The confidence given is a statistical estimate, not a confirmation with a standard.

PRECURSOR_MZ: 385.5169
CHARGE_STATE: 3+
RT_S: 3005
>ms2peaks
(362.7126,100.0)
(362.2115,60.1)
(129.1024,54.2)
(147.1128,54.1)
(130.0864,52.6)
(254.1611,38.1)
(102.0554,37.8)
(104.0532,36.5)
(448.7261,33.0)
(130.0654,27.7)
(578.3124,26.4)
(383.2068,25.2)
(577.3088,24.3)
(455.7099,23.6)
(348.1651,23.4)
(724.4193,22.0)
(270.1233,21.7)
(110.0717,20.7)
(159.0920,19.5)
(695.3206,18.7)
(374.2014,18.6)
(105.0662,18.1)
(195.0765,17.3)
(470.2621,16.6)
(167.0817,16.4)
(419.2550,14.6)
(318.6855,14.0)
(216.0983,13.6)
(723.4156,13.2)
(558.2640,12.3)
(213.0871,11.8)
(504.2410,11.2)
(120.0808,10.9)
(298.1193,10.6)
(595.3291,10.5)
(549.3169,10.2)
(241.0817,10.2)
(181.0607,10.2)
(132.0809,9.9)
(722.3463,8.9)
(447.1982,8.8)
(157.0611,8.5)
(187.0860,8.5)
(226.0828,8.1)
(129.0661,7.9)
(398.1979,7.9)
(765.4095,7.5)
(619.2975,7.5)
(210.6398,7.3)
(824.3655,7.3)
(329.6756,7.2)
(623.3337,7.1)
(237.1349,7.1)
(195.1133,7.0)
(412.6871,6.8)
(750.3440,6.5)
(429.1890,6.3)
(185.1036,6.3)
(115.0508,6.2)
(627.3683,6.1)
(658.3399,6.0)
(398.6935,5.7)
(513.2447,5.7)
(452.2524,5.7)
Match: EEMERFWK, 99%
PTMs: none; Chemical formula: C52H75N13O15S; Calculated mass: 1153.5226 Da; Mass error: +5.4 ppm; Matched intensity: 35%; Bond coverage: 5 of 7; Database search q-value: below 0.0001; From protein: Succinate dehydrogenase cytochrome b560 subunit, mitochondrial (Sdhc, Q9CZB0); Location: 36-43
Explained peaks:
129.1024 y1-H2O
147.1128 y1
130.0864 y1-NH3
102.0554 a1
104.0532 immonium M
448.7261 y6 2+
383.2068 y5 2+
159.0920 immonium W
374.2014 y5-H2O 2+
318.6855 y4 2+
504.2410 y7-H2O 2+
120.0808 immonium F
241.0817 b2-H2O
765.4095 y5
619.2975 int ERFW
513.2447 y7 2+

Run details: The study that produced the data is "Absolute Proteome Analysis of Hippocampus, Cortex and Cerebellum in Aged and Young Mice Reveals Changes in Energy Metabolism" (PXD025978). Origin (species): Mus musculus. Sample conditions: strain: C57BL/10J; extract: SDS lysate, MED FASP LysC and trypsin digest. Peptides were generated by digestion with trypsin. Tandem mass spectra were obtained on Q Exactive HF by means of HCD fragmentation.